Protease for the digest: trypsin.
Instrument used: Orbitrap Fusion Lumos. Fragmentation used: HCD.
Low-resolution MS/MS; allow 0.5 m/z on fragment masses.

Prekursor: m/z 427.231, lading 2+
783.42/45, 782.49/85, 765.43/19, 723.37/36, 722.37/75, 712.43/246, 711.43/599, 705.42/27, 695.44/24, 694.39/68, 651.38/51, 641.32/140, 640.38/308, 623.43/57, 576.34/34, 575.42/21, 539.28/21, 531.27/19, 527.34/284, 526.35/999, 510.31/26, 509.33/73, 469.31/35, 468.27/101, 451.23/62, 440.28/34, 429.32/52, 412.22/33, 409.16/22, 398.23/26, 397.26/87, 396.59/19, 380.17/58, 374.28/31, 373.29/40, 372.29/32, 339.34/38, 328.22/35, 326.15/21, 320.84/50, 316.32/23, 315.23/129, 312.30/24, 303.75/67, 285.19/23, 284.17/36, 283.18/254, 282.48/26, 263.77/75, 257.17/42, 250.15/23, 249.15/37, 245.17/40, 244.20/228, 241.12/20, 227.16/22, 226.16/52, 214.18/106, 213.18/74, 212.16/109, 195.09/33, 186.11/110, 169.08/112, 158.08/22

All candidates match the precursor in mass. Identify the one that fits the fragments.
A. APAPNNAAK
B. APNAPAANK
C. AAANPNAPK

Answer: C

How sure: 0.99
Assigned peaks:
y2 244.20
y3 315.23
y4 429.32
y5 526.35
y6 640.38
y7 711.43
y8 782.49
b3 214.18
b4 328.22
b6 539.28
y2-H2O 226.16
y4-NH3 412.22
y5-NH3 509.33
y7-NH3 694.39
y8-NH3 765.43
a3 186.11
a5 397.26
y5-NH3 13C 510.31
y5 13C 527.34
y6 13C 641.32
y7-NH3 13C 695.44
y7 13C 712.43
y8 13C 783.42